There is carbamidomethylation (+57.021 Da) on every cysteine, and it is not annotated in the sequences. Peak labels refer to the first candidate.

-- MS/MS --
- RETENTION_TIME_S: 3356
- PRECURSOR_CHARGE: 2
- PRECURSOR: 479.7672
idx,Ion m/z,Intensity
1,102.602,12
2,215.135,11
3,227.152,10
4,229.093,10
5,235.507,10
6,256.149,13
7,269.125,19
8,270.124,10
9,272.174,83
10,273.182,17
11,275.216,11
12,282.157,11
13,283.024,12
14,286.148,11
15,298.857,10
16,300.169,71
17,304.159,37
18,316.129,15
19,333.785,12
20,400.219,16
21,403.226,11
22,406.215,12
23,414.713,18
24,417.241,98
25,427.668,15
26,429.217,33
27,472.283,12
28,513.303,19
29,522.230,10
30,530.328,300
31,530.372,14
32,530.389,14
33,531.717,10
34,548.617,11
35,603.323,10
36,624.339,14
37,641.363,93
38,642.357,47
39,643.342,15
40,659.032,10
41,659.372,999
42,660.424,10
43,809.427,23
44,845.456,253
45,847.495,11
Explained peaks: a2+ at 272.17, b2-H2O+ at 282.16, y2-H2O+ at 286.15, b2+ at 300.17, y2+ at 304.16, internal-WE at 316.13, y3-NH3+ at 400.22, y6-NH3++ at 414.71, y3+ at 417.24, b3+ at 429.22, y4-NH3+ at 513.30, y4+ at 530.33, y5-H2O+ at 641.36, y5-NH3+ at 642.36, y5+ at 659.37, y6+ at 845.46
Assignment: LWELLER
Confidence: very high, 99%
PTMs: none; Molecular formula: C45H71N11O12; Mass error: -8.9 ppm; Share of listed intensity explained: 85%; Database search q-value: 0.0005; Measured neutral mass: 957.520 Da; Order not fixed by the main ion series: E6-R7

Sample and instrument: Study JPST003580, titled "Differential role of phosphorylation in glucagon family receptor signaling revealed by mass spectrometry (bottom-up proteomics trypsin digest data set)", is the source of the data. Sample: Homo sapiens. Recorded for this sample: strain: FreeStyle 293-F; material: cells; treatment: biotinylated GCGR agonist; dose: 1 µM; time: 10 min. Proteins were digested with trypsin.